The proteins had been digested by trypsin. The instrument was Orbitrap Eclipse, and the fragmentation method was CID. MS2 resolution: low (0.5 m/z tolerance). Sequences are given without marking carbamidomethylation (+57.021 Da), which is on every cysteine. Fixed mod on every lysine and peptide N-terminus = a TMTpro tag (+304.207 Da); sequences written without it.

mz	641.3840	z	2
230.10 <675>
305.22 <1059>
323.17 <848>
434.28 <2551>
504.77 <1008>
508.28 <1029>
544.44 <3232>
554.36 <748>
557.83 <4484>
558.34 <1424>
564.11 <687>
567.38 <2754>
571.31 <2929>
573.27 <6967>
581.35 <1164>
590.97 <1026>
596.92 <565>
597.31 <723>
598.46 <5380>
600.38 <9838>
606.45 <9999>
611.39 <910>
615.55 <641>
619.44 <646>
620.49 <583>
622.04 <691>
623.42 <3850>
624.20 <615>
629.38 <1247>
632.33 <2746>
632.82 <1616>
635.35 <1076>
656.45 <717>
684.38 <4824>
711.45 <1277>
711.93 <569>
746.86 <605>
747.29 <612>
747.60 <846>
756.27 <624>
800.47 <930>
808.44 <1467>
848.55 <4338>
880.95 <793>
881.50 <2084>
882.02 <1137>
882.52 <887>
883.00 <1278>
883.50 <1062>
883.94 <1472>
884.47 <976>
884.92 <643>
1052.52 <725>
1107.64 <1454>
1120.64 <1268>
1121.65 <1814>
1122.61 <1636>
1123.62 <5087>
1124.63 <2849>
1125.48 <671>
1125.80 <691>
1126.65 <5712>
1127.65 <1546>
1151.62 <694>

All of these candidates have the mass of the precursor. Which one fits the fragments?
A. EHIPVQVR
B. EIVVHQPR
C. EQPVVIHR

Best fit: A
Matches among the b and y ions: 10 for A, 5 for B and 5 for C.

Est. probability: 0.99
Annotated peaks: {"434.28": "b1", "504.77": "b6^2", "571.31": "b2", "581.35": "y5-NH3", "598.46": "y5", "632.33": "parent-H2O^2", "656.45": "a3", "684.38": "b3", "711.45": "y6", "848.55": "y7", "1107.64": "b7"}